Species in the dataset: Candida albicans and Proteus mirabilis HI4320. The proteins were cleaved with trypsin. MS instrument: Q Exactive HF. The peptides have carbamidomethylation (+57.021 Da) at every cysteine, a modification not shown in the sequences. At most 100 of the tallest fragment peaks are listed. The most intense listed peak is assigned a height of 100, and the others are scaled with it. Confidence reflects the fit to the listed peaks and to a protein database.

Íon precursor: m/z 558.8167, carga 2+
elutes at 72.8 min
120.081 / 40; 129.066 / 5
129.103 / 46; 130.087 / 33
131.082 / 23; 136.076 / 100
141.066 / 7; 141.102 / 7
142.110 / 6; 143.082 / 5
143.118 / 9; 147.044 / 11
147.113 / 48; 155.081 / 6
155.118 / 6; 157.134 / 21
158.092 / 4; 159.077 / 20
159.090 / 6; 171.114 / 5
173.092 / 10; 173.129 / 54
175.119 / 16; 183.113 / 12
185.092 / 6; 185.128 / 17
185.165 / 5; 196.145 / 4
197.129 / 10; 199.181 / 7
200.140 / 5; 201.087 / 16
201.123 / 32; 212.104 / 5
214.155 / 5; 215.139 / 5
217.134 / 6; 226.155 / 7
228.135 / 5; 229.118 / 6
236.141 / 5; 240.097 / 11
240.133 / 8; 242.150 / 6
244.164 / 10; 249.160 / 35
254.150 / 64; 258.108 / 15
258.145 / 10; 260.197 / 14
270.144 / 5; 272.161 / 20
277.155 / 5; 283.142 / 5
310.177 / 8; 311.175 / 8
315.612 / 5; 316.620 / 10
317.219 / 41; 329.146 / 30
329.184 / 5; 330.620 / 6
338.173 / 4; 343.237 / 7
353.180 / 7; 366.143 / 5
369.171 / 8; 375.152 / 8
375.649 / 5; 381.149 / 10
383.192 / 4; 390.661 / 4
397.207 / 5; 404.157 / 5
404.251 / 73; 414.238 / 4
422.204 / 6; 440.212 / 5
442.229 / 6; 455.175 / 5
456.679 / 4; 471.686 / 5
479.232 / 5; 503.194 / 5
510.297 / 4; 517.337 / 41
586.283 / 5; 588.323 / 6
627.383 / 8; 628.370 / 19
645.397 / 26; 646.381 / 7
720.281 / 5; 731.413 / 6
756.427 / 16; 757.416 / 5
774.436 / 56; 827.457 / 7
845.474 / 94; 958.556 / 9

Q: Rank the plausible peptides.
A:
  ASLAEQLSGLK, probability 99%

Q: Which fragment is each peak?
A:
- 129.103: y1-H2O
- 130.087: y1-NH3
- 131.082: a2
- 141.066: b2-H2O
- 143.118: internal-GL-CO
- 147.113: y1
- 157.134: internal-LA-CO
- 159.077: b2
- 171.114: internal-GL
- 173.092: internal-AE-CO
- 173.129: internal-SL-CO
- 183.113: internal-SL-H2O
- 185.128: internal-LA
- 201.087: internal-AE
- 201.123: internal-SL
- 214.155: internal-QL-CO
- 240.097: internal-EQ-H2O
- 240.133: internal-LSG-H2O
- 242.150: internal-QL
- 244.164: a3
- 254.150: b3-H2O
- 258.108: internal-EQ
- 258.145: internal-LSG
- 260.197: y2
- 272.161: b3
- 311.175: internal-QLS-H2O
- 317.219: y3
- 329.146: internal-AEQ
- 329.184: internal-QLS
- 404.251: y4
- 414.238: y8-H2O²⁺
- 442.229: internal-LAEQ
- 517.337: y5
- 627.383: y6-H2O
- 628.370: y6-NH3
- 645.397: y6
- 756.427: y7-H2O
- 757.416: y7-NH3
- 774.436: y7
- 827.457: y8-H2O
- 845.474: y8
- 958.556: y9